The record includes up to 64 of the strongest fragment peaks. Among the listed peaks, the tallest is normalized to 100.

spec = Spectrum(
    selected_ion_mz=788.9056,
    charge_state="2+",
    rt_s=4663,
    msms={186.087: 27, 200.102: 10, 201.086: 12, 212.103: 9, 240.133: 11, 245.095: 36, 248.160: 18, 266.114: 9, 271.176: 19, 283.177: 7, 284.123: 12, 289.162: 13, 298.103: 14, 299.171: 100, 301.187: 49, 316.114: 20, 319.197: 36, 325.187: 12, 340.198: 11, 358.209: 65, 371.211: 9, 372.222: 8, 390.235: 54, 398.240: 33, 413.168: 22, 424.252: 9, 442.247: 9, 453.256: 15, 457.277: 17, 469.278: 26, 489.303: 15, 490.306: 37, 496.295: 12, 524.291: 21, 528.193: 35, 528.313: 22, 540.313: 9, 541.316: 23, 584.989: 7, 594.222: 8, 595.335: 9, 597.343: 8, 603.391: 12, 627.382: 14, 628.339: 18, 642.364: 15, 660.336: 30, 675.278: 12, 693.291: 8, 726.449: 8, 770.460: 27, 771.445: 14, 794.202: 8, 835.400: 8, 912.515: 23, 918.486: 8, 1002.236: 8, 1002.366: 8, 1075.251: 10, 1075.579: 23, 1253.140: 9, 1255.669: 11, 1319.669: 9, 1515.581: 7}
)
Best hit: EKPM[+15.9949]YGEVVAVGPGK (99%)
Mods: oxidation on M4
Elemental formula: C70H113N17O22S
Monoisotopic mass: 1575.7967 Da
Bonds covered: 9 of 14
Protein: Co-chaperonin GroES (groES, Q8KF03)
Location: 33-47
Observed mass: 1575.797 Da
Order taken from the database: E1-K2, P3-M4, G6-E7, P13-K15
Ion assignments:
212.103: internal GPG
240.133: b_2-H2O
283.177: y_3-H2O
301.187: y_3
325.187: internal AVGP
340.198: y_4-H2O
358.209: y_4
457.277: y_5
528.313: y_6
594.222: internal PM[+15.9949]YGE
627.382: y_7
628.339: y_13-CH4SO²⁺
660.336: y_13²⁺
693.291: internal PM[+15.9949]YGEV
726.449: y_8
912.515: y_10
1075.579: y_11
1255.669: y_13-CH4SO
1319.669: y_13

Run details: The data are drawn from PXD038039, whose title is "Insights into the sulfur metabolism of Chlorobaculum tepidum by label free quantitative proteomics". organism=Chlorobaculum tepidum TLS. Sample conditions: material: whole cell lysate; time: 40 hours post incubation. The proteins had been digested by trypsin. Ions fragmented via HCD.